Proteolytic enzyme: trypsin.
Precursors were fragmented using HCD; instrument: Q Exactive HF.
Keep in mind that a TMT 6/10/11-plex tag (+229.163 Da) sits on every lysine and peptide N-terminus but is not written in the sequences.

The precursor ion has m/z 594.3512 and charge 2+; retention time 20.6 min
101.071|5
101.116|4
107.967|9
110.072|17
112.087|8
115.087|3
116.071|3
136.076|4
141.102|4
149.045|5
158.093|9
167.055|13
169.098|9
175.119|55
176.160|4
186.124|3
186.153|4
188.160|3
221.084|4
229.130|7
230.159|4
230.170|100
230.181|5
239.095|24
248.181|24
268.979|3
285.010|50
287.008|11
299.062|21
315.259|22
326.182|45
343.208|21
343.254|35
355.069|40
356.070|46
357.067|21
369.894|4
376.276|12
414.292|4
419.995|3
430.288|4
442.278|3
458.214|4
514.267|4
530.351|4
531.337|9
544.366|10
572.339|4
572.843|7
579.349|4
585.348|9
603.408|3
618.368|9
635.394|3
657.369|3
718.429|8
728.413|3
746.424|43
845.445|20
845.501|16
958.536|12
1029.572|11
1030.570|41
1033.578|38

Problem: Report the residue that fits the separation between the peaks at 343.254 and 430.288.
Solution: The residue mass of serine (S) is 87.032, which matches the gap of 87.034.

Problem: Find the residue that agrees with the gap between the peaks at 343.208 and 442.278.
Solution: Peak-to-peak difference 99.070; matches valine (V), residue mass 99.068.

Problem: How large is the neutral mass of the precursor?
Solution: Neutral mass: 1186.688 Da; formula: (m/z − 1.00728) × 2.

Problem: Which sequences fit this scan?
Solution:
* LSTSQVPAR (confident, 99%)

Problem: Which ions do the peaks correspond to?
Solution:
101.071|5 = immonium Q
101.116|4 = ?
107.967|9 = ?
110.072|17 = ?
112.087|8 = immonium R-NH3
115.087|3 = ?
116.071|3 = ?
136.076|4 = ?
141.102|4 = ?
149.045|5 = ?
158.093|9 = y1-NH3
167.055|13 = ?
169.098|9 = ?
175.119|55 = y1
176.160|4 = ?
186.124|3 = ?
186.153|4 = ?
188.160|3 = ?
221.084|4 = ?
229.130|7 = y2-NH3
230.159|4 = ?
230.170|100 = tag ion
230.181|5 = ?
239.095|24 = ?
248.181|24 = ?
268.979|3 = ?
285.010|50 = ?
287.008|11 = ?
299.062|21 = ?
315.259|22 = a1
326.182|45 = y3-NH3
343.208|21 = y3
343.254|35 = b1
355.069|40 = ?
356.070|46 = ?
357.067|21 = ?
369.894|4 = ?
376.276|12 = ?
414.292|4 = ?
419.995|3 = ?
430.288|4 = b2
442.278|3 = y4
458.214|4 = ?
514.267|4 = ?
530.351|4 = ?
531.337|9 = b3
544.366|10 = ?
572.339|4 = ?
572.843|7 = ?
579.349|4 = ?
585.348|9 = precursor-H2O++
603.408|3 = ?
618.368|9 = b4
635.394|3 = ?
657.369|3 = y6
718.429|8 = a5
728.413|3 = b5-H2O
746.424|43 = b5
845.445|20 = y8
845.501|16 = b6
958.536|12 = ?
1029.572|11 = ?
1030.570|41 = ?
1033.578|38 = ?

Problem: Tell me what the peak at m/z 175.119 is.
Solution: The identity of the m/z 175.119 peak is y1: the last residue (R), charge 1+.

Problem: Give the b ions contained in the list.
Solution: b1, b2, b3, b4, b5 and b6.

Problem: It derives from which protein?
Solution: Carnitine O-acetyltransferase (A0A3S7SHI6), residues 566 to 574.

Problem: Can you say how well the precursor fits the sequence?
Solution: Theory gives m/z 594.3509; the error is then +0.5 ppm.